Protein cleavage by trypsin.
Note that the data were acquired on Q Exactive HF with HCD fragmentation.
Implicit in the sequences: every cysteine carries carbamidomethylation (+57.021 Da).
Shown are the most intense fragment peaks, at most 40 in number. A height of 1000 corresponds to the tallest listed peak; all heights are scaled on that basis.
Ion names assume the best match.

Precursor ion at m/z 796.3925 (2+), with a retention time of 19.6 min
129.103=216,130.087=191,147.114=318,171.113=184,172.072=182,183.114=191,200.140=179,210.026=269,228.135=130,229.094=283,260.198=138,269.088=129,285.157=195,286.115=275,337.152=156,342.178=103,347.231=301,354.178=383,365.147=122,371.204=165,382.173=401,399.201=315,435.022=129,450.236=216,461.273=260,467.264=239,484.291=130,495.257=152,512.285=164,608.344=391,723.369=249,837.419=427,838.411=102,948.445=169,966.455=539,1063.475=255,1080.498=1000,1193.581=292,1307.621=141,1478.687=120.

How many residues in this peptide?
The peptide is 14 residues long.

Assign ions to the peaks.
y1 +K 147.114
y2 +I 260.198
y3 +S 347.231
y4 +N 461.273
y5 +F 608.344
y6 +D 723.369
y7 +N 837.419
y8 +E 966.455
y9 +N 1080.498
y10 +L 1193.581
y11 +N 1307.621
y13 +GN 1478.687
b2 +IG 171.113
b3 +N 285.157
b4 +N 399.201
b5 +L 512.285
y1-18 129.103
y1-17 130.087
y8-18 948.445
y9-17 1063.475
b4-17 382.173
b5-17 495.257
a4 371.204
a5 484.291
int. GN 172.072
int. NL-28 200.140
int. NL 228.135
int. NN 229.094
int. GNN 286.115
int. NNL 342.178

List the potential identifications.
IGNNLNENDFNSIK
Confidence: confident, 99%

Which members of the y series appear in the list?
y1, y2, y3, y4, y5, y6, y7, y8, y9, y10, y11 and y13.

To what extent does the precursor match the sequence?
Against the calculated m/z of 796.3892, the error is +4.2 ppm.

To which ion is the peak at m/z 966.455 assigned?
The ion y8 gives the peak at m/z 966.455; it corresponds to the last 8 residues (ENDFNSIK), charge 1+.

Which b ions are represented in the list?
b2, b3, b4 and b5.